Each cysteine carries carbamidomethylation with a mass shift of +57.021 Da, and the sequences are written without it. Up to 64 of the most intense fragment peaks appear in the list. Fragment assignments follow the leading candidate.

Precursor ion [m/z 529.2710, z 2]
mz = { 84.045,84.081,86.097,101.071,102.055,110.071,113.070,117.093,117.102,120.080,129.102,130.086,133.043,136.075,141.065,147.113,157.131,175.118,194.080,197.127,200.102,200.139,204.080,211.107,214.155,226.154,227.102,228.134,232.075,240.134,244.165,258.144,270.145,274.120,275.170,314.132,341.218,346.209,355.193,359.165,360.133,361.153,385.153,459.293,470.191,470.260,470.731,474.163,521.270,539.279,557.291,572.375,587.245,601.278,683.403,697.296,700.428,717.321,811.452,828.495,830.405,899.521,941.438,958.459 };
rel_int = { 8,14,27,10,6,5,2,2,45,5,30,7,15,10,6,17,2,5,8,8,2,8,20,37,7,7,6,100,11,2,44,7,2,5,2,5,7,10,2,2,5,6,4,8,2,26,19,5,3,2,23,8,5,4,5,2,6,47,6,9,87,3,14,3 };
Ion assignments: y1 +K at 147.113, y2 +P at 244.165, y4 +PE at 470.260, y5 +S at 557.291, y6 +C at 717.321, y6++ at 359.165, y7 +I at 830.405, y8 +Q at 958.459, b2 +VQ at 228.134, b3 +I at 341.218, y1-H2O at 129.102, y1-NH3 at 130.086, y2-H2O at 226.154, y3-H2O at 355.193, y5-H2O at 539.279, y5-H2O++ at 270.145, y8-NH3 at 941.438, y8-H2O++ at 470.731, b2-NH3 at 211.107, a2 at 200.139, int. PE at 227.102, int. IC at 274.120, int. SPE at 314.132, int. ICS at 361.153, int. CSPE at 474.163, E-H2O immonium at 84.045, K-NH3 immonium at 84.081, L/I immonium at 86.097, Q immonium at 101.071, E immonium at 102.055, C(cam) immonium at 133.043
Suggested sequence: VQICSPEPK
Confidence in the match: 0.99
Other candidates: none
Formula: C45H76N12O15S | Calculated mass: 1056.5274 Da | Intensity explained: 72% | Backbone bonds with an ion: 7 of 8 | Neutral mass: 1056.527 Da | Stretches of unproven order: P6-E7

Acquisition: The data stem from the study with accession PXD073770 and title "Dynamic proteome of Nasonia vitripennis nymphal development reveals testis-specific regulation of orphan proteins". Species sampled: Nasonia vitripennis. The proteins underwent trypsin digestion. Instrument | Q Exactive HF.